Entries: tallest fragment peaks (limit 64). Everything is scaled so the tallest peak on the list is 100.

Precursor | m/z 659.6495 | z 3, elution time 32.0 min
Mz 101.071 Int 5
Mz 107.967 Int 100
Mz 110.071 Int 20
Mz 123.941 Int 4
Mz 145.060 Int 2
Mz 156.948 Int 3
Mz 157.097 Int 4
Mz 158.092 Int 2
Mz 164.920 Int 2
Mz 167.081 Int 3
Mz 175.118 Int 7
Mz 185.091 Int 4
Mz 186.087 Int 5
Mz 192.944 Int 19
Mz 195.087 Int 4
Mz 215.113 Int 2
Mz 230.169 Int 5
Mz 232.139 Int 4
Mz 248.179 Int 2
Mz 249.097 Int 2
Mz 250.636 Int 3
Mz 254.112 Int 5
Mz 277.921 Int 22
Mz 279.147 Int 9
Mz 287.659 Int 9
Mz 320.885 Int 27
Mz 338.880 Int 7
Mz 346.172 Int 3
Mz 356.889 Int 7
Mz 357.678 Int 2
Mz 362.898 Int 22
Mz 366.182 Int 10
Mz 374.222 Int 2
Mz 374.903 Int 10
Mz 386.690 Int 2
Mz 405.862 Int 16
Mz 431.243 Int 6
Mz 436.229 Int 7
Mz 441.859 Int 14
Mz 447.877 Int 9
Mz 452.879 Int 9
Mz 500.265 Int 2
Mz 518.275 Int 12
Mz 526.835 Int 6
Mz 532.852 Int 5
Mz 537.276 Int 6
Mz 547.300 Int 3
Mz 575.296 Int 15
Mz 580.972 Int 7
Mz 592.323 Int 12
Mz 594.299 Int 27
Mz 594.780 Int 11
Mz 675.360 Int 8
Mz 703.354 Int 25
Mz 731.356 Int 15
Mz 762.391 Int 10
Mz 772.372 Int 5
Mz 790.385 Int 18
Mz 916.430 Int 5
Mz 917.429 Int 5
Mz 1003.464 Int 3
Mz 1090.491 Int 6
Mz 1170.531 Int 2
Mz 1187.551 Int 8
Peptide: (tmt)-GSGSGQSPSSGQHGTGFGR - almost certain
Modifications: a TMT 6/10/11-plex tag on the N-terminus
Share of listed intensity explained: 40%
Bond coverage: 15 of 18
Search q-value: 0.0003
Protein match: Hornerin (HRNR, Q86YZ3)
Taxon: Homo sapiens
Residues whose order the peaks leave open: G1-S2, G11-Q12, G16-F17
Interpreted peaks: 101.071 -> Imm-Q, 110.071 -> Imm-H, 158.092 -> y(1)-NH3+, 175.118 -> y(1)+, 215.113 -> y(2)-NH3+, 230.169 -> intact tag, 232.139 -> y(2)+, 366.182 -> y(7)++, 374.222 -> b(2)+, 431.243 -> b(3)+, 436.229 -> y(4)+, 500.265 -> b(4)-H2O+, 518.275 -> b(4)+, 537.276 -> y(5)+, 547.300 -> a(5)+, 575.296 -> b(5)+, 594.299 -> y(6)+, 675.360 -> a(6)+, 703.354 -> b(6)+, 731.356 -> y(7)+, 762.391 -> a(7)+, 772.372 -> b(7)-H2O+, 790.385 -> b(7)+, 916.430 -> y(9)+, 917.429 -> y(9)+ M+1, 1003.464 -> y(10)+, 1090.491 -> y(11)+, 1170.531 -> y(12)-NH3+, 1187.551 -> y(12)+

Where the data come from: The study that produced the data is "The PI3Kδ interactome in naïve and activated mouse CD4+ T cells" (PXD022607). The origin of the sample is Mus musculus. Sample details: material: CD4+ T cell blasts; extract: streptavidin affinity purification; mixed: p110δ-AviTag vs control pull-down, unstimulated vs TCR-stimulated. Proteolysis was carried out with trypsin. Instrument and fragmentation method: Q Exactive Plus, HCD.